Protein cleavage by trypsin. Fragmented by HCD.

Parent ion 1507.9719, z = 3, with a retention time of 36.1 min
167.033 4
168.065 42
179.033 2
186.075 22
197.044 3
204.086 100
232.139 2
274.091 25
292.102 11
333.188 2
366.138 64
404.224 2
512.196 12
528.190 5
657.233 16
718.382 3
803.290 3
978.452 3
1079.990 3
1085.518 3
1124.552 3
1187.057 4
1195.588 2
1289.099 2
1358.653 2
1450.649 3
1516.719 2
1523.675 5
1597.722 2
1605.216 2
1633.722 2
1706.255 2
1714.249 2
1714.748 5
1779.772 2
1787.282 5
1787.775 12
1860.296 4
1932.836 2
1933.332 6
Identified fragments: 232.14 (y2) | 333.19 (y3) | 404.22 (y4) | 718.38 (y7) | 1124.55 (y10) | 1195.59 (y11) | 1358.65 (y12) | 1516.72 (y14) | 978.45 (y18++) | 168.07 (HexNAc-2H2O oxonium) | 186.08 (HexNAc-H2O oxonium) | 204.09 (HexNAc oxonium) | 274.09 (NeuAc-H2O oxonium) | 292.10 (NeuAc oxonium) | 366.14 (HexHexNAc oxonium) | 512.20 (HexHexNAcFuc oxonium) | 528.19 (Hex2HexNAc oxonium) | 657.23 (HexHexNAcNeuAc oxonium) | 1085.52 (Y0++) | 1187.06 (Y1++) | 1450.65 (Y4++)
Proposed sequence: ITPNNNGTYAC(cam)FVSNLATGR, glycosylated (about 2352 Da of glycan, composition uncertain)
ID confidence: 0.90